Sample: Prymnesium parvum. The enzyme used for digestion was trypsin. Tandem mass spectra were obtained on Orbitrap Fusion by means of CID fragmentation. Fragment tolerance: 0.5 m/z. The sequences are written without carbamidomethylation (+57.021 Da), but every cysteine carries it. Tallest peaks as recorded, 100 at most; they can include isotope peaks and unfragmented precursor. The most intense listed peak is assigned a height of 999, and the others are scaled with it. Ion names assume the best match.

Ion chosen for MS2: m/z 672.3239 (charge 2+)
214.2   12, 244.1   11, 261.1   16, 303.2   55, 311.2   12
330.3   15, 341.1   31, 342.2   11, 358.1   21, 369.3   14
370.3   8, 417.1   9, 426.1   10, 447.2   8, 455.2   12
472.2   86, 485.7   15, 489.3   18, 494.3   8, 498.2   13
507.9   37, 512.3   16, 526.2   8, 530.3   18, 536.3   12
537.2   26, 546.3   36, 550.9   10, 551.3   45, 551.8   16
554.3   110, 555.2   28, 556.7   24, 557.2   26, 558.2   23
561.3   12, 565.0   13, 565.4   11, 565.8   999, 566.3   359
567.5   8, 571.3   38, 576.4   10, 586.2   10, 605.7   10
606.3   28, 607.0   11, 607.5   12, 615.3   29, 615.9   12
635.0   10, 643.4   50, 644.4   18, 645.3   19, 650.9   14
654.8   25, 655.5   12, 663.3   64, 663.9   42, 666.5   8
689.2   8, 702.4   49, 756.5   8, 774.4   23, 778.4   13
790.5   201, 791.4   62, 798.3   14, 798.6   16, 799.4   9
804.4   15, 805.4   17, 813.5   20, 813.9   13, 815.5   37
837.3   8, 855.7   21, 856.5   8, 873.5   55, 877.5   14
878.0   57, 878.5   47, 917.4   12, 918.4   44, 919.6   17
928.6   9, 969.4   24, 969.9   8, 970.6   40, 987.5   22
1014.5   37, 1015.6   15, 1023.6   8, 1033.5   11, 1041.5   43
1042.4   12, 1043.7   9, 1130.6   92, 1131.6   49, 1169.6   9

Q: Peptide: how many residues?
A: The peptide is 13 residues long.

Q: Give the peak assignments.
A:
mz,ion
303.2,y3
472.2,y4-NH3
537.2,b6-NH3
546.3,y5
554.3,b6
555.2,b6 13C
565.8,y10++
615.3,y11++
790.5,y7
791.4,y7 13C
918.4,y8
919.6,y8 13C
1041.5,b10
1042.4,b10 13C
1130.6,y10
1131.6,y10 13C

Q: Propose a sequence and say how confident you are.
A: GGVPDQPFGWGAR, confident

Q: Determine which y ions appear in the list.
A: y3, y5, y7, y8, y10 and y11.

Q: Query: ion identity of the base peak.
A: The peak at m/z 565.8 comes from y10++, that is, the last 10 residues (PDQPFGWGAR), charge 2+.